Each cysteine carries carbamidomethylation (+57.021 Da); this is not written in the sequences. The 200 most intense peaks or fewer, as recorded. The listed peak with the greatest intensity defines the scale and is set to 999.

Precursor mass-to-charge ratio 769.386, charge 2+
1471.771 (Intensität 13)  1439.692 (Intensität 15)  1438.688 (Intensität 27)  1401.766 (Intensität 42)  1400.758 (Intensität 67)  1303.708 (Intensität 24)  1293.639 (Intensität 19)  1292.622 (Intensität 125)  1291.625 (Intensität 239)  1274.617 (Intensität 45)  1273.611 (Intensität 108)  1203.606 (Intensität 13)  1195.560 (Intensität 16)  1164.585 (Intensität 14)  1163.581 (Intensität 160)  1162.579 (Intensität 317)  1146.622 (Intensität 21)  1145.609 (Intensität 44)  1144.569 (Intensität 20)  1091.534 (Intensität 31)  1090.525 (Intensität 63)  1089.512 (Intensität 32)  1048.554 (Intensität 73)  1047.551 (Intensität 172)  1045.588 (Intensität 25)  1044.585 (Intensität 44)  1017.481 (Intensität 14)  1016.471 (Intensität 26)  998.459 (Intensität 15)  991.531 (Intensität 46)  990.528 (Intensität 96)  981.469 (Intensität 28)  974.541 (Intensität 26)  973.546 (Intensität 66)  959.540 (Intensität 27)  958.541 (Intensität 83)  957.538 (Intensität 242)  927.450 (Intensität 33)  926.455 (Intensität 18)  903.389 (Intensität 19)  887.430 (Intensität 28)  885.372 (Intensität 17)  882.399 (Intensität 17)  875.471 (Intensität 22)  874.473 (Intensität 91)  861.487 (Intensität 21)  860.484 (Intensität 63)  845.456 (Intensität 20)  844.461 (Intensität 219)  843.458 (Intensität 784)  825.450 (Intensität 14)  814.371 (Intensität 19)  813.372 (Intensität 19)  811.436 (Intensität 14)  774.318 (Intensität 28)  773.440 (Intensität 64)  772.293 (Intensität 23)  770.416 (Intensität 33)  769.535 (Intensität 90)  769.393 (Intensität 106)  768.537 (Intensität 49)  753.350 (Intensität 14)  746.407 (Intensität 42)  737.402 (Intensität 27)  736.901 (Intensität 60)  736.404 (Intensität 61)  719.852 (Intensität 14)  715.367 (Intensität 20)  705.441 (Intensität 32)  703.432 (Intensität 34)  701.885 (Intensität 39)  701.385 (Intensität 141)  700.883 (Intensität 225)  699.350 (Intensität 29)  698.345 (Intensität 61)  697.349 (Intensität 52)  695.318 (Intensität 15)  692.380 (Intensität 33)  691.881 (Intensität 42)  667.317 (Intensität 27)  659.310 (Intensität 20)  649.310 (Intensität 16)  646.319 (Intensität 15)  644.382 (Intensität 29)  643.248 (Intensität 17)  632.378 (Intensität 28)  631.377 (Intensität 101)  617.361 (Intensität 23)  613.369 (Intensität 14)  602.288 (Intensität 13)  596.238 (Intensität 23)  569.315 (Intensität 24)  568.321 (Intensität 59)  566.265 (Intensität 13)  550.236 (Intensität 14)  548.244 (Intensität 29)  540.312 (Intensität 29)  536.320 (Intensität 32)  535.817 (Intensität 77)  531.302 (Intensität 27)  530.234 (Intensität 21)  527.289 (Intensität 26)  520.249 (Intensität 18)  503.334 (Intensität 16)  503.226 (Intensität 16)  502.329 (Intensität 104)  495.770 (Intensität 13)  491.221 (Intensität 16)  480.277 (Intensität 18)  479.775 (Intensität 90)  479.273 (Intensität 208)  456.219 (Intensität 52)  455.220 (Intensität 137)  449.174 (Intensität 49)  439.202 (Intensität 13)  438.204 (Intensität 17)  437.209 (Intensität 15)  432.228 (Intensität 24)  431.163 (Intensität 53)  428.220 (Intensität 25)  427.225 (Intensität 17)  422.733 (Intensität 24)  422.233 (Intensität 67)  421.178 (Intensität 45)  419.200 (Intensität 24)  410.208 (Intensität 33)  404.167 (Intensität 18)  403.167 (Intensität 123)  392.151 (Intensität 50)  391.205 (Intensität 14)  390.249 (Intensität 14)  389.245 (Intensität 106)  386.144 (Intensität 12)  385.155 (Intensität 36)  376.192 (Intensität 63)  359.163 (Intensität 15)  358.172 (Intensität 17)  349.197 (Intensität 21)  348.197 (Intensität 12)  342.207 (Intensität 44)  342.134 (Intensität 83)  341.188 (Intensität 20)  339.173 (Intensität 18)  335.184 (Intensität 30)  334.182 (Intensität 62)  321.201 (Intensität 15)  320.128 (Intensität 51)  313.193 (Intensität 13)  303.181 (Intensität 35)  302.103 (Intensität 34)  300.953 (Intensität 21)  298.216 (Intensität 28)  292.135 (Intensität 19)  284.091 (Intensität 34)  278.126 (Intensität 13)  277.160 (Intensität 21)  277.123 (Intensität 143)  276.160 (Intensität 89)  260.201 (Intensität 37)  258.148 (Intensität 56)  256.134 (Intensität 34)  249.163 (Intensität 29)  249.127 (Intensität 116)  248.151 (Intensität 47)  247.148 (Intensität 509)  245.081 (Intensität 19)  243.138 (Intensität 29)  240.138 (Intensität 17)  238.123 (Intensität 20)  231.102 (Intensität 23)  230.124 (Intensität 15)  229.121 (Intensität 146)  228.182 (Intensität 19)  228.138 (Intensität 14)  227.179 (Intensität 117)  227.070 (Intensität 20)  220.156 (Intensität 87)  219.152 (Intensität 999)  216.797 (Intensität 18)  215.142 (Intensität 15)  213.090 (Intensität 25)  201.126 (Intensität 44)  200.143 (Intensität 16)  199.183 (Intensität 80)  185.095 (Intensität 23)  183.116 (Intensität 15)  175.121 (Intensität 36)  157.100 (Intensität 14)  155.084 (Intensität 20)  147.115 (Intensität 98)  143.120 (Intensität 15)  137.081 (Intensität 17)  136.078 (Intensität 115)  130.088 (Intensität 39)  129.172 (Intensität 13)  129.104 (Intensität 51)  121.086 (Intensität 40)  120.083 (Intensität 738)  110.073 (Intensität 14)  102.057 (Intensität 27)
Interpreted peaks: 219.152 a2, 843.458 y7, 120.083 F immonium, 247.148 b2, 1162.579 y10, 1291.625 y11, 844.461 y7 iso1, 1047.551 y9, 1163.581 y10 iso1, 277.123 int. FE, 455.220 int. PDEL, 1292.622 y11 iso1, 227.179 int. LI, 249.127 int. FE-CO, 1273.611 y11-H2O, 389.245 y3, 502.329 y4, 631.377 y5, 147.115 y1, 990.528 y8, 276.160 y2, 220.156 a2 iso1, 342.134 int. PDE, 199.183 int. LI-CO, 1048.554 y9 iso1, 422.233 y7 2+, 376.192 b3, 258.148 y2-H2O, 697.349 int. PDELIE, 456.219 int. PDEL iso1, 320.128 int. N[+0.9840]GF, 129.104 y1-H2O, 392.151 int. FEN[+0.9840], 449.174 int. FEN[+0.9840]G, 248.151 b2 iso1, 991.531 y8 iso1, 1274.617 y11-H2O iso1, 746.407 y6, 121.086 F immonium iso1, 130.088 y1-NH3, 284.091 int. EN[+0.9840]G-H2O, 302.103 int. EN[+0.9840]G, 548.244 b5, 243.138 int. EL, 632.378 y5 iso1, 667.317 a6, 102.057 E immonium, 1438.688 y12, 213.090 int. PD, 422.733 y7 2+ iso1, 185.095 int. PD-CO, 530.234 b5-H2O, 227.070 int. EN[+0.9840]-H2O, 1144.569 y10-H2O, 245.081 int. EN[+0.9840], 228.182 int. LI iso1, 520.249 a5, 491.221 b4, 503.334 y4 iso1, 695.318 b6, 215.142 int. EL-CO, 646.319 y11 2+, 1439.692 y12 iso1, 825.450 y7-H2O, 1164.585 y10 iso2, 719.852 y12 2+, 390.249 y3 iso1, 613.369 y5-H2O, 495.770 y8 2+, 278.126 int. FE iso1, 348.197 a3
Rank 1: VFEN[+0.9840]GFPDELIEK
Match confidence: 99%
Chemical formula: C71H104N14O24
Calculated mass: 1536.7348 Da
Intensity explained: 59%
Backbone bonds with an ion: 12 of 12
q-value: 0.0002
Protein match: Phosphopentomutase (deoB, A0A1D2KBN2)
Protein positions: 104-116
Measured neutral mass: 1536.757 Da
Order not shown by the fragments: none

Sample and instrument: Proteolytic enzyme: trypsin. The instrument in this experiment was Q Exactive HF-X; ions were fragmented by HCD.